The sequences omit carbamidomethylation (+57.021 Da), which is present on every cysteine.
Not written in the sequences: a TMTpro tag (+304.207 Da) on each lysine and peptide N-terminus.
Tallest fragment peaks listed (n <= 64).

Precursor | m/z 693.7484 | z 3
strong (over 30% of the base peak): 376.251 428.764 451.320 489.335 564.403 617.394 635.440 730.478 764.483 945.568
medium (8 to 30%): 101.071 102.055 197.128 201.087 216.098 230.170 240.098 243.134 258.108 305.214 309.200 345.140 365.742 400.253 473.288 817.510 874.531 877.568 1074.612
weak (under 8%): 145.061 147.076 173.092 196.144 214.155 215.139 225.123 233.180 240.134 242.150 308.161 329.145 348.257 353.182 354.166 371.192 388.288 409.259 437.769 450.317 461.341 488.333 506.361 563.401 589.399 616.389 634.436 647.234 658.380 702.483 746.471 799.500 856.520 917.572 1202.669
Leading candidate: AIQLSGAEQLEALK [99%]
Chemical formula: C80[13C]14H161N19[15N]4O28; Calculated monoisotopic mass: 2078.2233 Da; Bonds covered: 13 of 13; From protein: COP9 signalosome complex subunit 4 (COPS4, Q9BT78); Position in protein: 33-46; Order not shown by the fragments: none
Annotation: y1 (451.320), b3 (617.394), y2 (564.403), b2 (489.335), y3 (635.440), b4 (730.478), b1 (376.251), y4 (764.483), b7 (945.568), b5 (817.510), imm Q (101.071), b6 (874.531), internal EQ (258.108), internal EQ-18 (240.098), b8 (1074.612), internal AE (201.087), imm E (102.055), y5 (877.568), intact tag (305.214), internal LE (243.134), internal SGAE (345.140), internal SGA (216.098), internal IQ (242.150), b6-18 (856.520), internal EQL (371.192), y4-18 (746.471), b9 (1202.669), internal IQ-28 (214.155), a1 (348.257), b5-18 (799.500), internal EQL-18 (353.182), a4 (702.483), internal LE-28 (215.139), a3 (589.399), a7 (917.572), a2 (461.341), internal AE-28 (173.092), internal LE-18 (225.123), internal SG (145.061), internal AEQ (329.145)

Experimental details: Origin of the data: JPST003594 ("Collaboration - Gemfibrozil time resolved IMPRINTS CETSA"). The sample was taken from Homo sapiens. Sample details: strain: PC3; fraction: 12. The enzyme used for digestion was trypsin. MS/MS on Q Exactive, fragmentation by HCD.